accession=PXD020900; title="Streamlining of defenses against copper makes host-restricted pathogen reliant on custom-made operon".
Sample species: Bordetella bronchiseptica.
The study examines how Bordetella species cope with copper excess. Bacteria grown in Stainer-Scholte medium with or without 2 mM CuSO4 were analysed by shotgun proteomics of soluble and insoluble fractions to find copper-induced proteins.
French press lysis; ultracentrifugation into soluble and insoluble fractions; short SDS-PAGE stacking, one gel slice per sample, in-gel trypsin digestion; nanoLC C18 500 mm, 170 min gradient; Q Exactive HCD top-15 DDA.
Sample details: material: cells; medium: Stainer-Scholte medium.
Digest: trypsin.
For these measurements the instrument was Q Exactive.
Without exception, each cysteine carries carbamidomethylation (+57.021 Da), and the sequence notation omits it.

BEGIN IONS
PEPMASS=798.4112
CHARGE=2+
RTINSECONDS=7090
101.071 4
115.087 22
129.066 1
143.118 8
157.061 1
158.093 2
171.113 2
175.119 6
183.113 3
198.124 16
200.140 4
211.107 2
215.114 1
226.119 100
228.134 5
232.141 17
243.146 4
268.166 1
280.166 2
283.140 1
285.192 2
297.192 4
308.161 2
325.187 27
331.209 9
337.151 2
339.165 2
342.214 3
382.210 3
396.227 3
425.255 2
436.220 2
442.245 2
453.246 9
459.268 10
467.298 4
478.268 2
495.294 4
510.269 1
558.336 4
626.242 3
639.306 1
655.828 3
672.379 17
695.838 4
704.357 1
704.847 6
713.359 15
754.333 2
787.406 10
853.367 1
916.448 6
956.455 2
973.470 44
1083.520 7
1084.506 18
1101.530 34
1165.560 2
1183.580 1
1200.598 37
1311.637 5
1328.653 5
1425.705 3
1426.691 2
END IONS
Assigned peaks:
175.12: y(1)
232.14: y(2)
331.21: y(3)
459.27: y(4)
558.34: y(5)
672.38: y(6)
787.41: y(7)
916.45: y(8)
973.47: y(9)
1101.53: y(10)
1200.60: y(11)
1328.65: y(12)
1425.71: y(13)
713.36: y(13)²⁺
171.11: b(2)
268.17: b(3)
396.23: b(4)
495.29: b(5)
158.09: y(1)-NH3
215.11: y(2)-NH3
442.25: y(4)-NH3
1083.52: y(10)-H2O
1084.51: y(10)-NH3
1183.58: y(11)-NH3
1311.64: y(12)-NH3
655.83: y(12)-H2O²⁺
704.36: y(13)-H2O²⁺
704.85: y(13)-NH3²⁺
478.27: b(5)-NH3
143.12: a(2)
467.30: a(5)
198.12: internal PQ-CO
200.14: internal QV-CO
226.12: internal PQ
228.13: internal QV
325.19: internal PQV
453.25: internal PQVQ
510.27: internal PQVQG
639.31: internal PQVQGE
101.07: imm(Q)
Top hit: GLPQVQGEDNVQVGR
How sure: very strong, 99%
Precursor error: +0.9 ppm | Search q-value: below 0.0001 | Protein: Chaperone protein ClpB (clpB, Q7WHB6) | Protein positions: 70-84 | Measured neutral mass: 1594.808 Da | Stretches of unproven order: G1-L2